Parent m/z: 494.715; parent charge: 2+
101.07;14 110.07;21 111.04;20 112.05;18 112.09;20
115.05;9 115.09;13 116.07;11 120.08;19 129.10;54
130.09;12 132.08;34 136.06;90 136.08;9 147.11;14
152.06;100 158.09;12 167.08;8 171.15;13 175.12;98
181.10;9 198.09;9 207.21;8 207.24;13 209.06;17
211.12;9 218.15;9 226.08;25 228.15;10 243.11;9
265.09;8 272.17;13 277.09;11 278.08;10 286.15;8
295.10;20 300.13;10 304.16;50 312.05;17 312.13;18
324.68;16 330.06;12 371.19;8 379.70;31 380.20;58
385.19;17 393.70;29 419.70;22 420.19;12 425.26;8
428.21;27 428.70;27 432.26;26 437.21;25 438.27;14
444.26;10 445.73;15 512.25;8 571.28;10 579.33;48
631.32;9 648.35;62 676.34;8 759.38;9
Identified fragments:
* 175.12 = y1
* 648.35 = y5-H3PO4
* 304.16 = y2
* 579.33 = y4
* 432.26 = y3
* 226.08 = b2-NH3
* 112.09 = imm R-NH3
* 120.08 = imm F
* 312.13 = b3-H3PO4
* 324.68 = y5-H3PO4++
* 445.73 = parent-H3PO4++
* 101.07 = imm Q
* 158.09 = y1-NH3
* 243.11 = b2
* 286.15 = y2-H2O
Peptide matches:
1. NQS(+79.97)FKER (99%)

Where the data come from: Sample species: Neurospora crassa. The sample: strain: FGSC 2489; genotype: wild type; medium: Vogel's salts, pre-grown on 2% sucrose; treatment: D-xylose; dose: 2 mM; time: 2 minute; extract: IMAC phosphopeptide enrichment. MS instrument: Q Exactive.